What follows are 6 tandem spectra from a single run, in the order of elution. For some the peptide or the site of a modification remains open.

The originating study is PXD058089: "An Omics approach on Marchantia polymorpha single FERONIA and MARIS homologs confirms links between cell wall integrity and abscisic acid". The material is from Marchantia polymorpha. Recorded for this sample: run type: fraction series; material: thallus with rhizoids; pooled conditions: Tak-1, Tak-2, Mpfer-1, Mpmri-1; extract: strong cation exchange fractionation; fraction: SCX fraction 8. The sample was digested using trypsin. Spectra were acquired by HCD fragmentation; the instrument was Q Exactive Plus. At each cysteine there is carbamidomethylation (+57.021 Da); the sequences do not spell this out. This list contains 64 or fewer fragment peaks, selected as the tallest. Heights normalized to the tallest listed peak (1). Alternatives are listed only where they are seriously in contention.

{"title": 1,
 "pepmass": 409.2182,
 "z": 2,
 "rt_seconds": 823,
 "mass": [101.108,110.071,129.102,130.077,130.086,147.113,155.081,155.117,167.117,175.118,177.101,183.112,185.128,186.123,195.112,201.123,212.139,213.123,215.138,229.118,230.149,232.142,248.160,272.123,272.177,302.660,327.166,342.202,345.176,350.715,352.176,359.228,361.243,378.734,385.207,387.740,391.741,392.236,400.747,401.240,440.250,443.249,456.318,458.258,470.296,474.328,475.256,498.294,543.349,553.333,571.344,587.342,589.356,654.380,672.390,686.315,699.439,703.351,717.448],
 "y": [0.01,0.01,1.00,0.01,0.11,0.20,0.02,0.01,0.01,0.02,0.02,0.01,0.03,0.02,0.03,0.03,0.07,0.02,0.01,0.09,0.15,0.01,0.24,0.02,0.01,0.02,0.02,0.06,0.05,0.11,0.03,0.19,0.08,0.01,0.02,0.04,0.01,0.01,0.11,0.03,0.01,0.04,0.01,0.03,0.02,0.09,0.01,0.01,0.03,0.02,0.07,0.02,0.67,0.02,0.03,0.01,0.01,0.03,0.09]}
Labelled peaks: no ion series assigned
Likeliest peptide: none found
Some peaks fit a peptide that may have been co-isolated: TKDLLTK, 2+, precursor 409.75. Ions: y1 147.113, b2 230.149, y2 248.160, b3 345.176, y3 361.243, b4 458.258, y4 474.328, b5 571.344, y5 589.356, b6 672.390, y6 717.448

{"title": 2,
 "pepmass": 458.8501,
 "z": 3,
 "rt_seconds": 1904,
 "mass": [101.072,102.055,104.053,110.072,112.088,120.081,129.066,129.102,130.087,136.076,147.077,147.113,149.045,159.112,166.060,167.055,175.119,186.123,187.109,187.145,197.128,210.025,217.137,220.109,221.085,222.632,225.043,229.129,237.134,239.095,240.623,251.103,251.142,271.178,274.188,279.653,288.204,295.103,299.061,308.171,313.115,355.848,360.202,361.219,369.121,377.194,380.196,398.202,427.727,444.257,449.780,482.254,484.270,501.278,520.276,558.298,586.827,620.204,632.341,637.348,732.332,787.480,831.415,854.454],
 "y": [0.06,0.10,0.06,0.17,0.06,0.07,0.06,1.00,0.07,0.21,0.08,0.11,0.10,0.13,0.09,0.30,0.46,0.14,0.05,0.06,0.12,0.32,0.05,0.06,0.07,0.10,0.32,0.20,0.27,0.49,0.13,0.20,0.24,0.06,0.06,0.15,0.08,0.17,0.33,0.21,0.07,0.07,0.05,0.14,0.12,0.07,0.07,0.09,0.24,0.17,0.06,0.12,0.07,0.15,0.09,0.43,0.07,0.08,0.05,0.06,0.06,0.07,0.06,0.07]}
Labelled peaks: no ion series assigned
Likeliest peptide: no reliable match

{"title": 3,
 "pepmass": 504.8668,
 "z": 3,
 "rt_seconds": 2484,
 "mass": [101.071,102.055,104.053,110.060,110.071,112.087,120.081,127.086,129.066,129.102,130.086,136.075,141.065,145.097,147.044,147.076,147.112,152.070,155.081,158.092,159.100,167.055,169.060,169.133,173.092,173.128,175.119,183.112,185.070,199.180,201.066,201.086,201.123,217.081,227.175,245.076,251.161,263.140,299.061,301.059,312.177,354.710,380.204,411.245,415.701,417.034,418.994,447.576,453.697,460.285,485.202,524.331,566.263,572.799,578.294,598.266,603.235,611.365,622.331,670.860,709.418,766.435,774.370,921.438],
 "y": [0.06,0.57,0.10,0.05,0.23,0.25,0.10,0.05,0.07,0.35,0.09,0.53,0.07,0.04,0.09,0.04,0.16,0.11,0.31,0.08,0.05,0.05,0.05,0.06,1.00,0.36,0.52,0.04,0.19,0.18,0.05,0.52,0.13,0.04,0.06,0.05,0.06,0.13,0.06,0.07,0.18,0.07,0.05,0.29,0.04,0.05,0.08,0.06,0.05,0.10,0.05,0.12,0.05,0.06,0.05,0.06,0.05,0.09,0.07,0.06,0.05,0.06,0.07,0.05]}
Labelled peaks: no ion series assigned
Likeliest peptide: not identified

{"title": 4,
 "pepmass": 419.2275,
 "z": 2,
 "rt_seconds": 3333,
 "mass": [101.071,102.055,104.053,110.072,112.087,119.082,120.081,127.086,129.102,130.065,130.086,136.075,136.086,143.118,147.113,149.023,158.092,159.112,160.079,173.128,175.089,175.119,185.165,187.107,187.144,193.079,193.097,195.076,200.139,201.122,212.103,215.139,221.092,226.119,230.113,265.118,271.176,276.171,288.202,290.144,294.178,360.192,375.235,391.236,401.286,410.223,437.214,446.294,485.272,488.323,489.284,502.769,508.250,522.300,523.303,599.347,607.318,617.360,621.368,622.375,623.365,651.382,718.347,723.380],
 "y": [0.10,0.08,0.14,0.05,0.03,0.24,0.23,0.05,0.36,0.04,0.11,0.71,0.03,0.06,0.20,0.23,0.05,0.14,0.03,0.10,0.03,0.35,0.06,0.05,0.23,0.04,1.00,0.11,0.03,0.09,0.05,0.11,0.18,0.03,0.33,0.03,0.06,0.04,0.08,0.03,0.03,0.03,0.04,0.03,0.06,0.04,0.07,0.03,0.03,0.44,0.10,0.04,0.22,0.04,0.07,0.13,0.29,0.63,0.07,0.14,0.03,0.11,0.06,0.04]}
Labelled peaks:
y1	175.119
y2	288.202
y3	401.286
y4	488.323
y5	617.360
b2	221.092
y1-NH3	158.092
y2-NH3	271.176
y5-H2O	599.347
a2	193.097
precursor-H2O²⁺	410.223
internal SL-CO	173.128
internal SL	201.122
Imm-E	102.055
Imm-R-NH3	112.087
Imm-Y	136.075
Likeliest peptide: GYESLLR
Estimated probability: 90%
Elemental formula: C37H60N10O12 | Theoretical neutral mass: 836.4392 Da | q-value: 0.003

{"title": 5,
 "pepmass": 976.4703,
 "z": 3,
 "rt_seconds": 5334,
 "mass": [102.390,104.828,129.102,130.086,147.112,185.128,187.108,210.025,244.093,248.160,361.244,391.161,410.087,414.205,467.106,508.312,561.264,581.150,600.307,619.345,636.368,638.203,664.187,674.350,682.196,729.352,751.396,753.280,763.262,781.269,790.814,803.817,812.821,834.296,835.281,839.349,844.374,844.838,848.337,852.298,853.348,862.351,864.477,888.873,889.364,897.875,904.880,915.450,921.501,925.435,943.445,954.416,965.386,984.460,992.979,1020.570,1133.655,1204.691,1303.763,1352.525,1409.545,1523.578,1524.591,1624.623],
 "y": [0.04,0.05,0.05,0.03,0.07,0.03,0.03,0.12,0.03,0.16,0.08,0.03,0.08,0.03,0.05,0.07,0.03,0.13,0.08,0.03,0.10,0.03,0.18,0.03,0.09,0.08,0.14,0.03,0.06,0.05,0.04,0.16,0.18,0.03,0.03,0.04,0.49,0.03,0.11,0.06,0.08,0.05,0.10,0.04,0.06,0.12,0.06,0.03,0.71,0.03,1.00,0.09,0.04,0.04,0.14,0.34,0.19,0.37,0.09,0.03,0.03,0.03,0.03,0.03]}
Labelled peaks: no ion series assigned
Likeliest peptide: no reliable match

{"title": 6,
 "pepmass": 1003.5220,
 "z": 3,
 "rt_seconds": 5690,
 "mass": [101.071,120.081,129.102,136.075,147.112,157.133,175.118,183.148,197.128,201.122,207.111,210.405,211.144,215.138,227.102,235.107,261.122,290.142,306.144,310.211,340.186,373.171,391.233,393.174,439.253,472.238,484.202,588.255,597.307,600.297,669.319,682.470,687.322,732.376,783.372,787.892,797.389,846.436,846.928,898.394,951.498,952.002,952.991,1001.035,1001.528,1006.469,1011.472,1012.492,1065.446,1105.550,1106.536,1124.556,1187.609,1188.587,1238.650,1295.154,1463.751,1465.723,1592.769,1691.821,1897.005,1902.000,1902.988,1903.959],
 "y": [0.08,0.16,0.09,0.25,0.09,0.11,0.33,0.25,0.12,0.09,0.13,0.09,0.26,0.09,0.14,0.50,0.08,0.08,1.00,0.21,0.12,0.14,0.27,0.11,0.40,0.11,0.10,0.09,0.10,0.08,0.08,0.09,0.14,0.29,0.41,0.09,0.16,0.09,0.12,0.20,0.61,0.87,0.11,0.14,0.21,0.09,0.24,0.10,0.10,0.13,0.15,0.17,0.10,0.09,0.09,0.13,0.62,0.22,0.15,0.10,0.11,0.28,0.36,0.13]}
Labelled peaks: no ion series assigned
Likeliest peptide: none found
Some peaks fit a peptide that may have been co-isolated: YAAISQDSGLVPIVEPEILLDGEHGIDR, 3+, precursor 1002.85. Ions: y1 175.118, b2 235.107, b3 306.144, y5 597.307, y7 783.372, b11 1105.550, y13 1463.751, y17 1902.000